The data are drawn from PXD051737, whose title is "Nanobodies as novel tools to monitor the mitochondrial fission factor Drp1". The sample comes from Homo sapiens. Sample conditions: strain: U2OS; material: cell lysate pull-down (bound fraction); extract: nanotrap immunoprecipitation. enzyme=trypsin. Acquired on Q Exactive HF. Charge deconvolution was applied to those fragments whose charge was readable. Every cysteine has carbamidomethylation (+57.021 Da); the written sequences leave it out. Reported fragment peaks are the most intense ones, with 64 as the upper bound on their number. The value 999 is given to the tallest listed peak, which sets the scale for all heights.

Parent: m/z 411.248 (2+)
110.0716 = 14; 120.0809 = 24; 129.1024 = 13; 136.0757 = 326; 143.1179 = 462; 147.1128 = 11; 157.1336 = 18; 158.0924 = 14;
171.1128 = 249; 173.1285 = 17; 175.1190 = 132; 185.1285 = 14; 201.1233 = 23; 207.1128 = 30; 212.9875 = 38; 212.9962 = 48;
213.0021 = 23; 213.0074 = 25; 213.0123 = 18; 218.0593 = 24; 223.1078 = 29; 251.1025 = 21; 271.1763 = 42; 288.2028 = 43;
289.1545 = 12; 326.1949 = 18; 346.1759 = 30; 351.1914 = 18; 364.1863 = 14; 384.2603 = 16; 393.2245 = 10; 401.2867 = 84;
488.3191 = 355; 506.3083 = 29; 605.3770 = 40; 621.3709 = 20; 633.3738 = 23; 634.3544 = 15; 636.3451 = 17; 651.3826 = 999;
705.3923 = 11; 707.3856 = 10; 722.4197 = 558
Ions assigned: 175.12 -> y1 +R, 288.20 -> y2 +L, 401.29 -> y3 +L, 488.32 -> y4 +S, 651.38 -> y5 +Y, 326.19 -> y5^2, 722.42 -> y6 +A, 171.11 -> b2 +VA, 158.09 -> y1-NH3, 271.18 -> y2-NH3, 384.26 -> y3-NH3, 633.37 -> y5-H2O, 634.35 -> y5-NH3, 705.39 -> y6-NH3, 143.12 -> a2, 173.13 -> int(SL-CO), 201.12 -> int(SL), 223.11 -> int(YS-CO), 251.10 -> int(YS), 346.18 -> int(YSL-H2O), 364.19 -> int(YSL), 136.08 -> immonium Y
ID: VAYSLLR, probability 0.99
Chemical formula: C38H64N10O10 | Backbone bonds with an ion: 6 of 6 | Taxon: Homo sapiens | Measured neutral mass: 820.481 Da | Termini: one end was not made by the enzyme